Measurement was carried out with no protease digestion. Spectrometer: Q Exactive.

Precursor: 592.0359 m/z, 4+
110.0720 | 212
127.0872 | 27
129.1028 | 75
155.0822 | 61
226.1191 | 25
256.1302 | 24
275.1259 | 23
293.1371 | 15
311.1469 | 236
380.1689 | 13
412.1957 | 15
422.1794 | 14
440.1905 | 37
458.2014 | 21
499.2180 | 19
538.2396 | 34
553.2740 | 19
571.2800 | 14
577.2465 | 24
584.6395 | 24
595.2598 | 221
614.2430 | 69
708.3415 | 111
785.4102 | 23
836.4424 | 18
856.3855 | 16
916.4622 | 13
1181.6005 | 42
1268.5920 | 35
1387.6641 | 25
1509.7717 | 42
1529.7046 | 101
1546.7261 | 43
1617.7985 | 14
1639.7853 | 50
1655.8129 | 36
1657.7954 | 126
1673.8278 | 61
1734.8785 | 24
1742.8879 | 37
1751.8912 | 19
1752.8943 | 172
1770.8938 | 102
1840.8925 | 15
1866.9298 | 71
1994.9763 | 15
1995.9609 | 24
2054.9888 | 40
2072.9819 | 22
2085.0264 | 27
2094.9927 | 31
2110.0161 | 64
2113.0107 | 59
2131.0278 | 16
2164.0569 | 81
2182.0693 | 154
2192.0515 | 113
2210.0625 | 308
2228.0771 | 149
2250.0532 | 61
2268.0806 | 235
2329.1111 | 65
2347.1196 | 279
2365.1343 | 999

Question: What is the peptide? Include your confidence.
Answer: {"PGTNEDLEQRQFNKLGSASHH": "near certain"}

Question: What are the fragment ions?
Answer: 110.07: H immonium | 127.09: a2 | 155.08: b2 | 256.13: b3 | 275.13: y2-18 | 293.14: y2 | 380.17: y3 | 499.22: b5 | 538.24: y5 | 553.27: b14^3+ | 577.25: y6-18 | 584.64: y15^3+ | 595.26: y6 | 614.24: b6 | 708.34: y7 | 836.44: y8 | 1268.59: b11 | 1509.77: y13 | 1529.70: b13 | 1639.79: b14-18 | 1657.80: b14 | 1734.88: y15-17 | 1742.89: a15 | 1751.89: y15 | 1770.89: b15 | 1866.93: y16 | 1995.96: y17 | 2054.99: b19-18 | 2110.02: y18 | 2182.07: a20 | 2192.05: b20-18 | 2210.06: b20 | 2250.05: y20-18 | 2268.08: y20 | 2365.13: precursor

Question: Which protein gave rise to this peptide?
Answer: Gastrin (Gast, P48757), residues 36 to 56.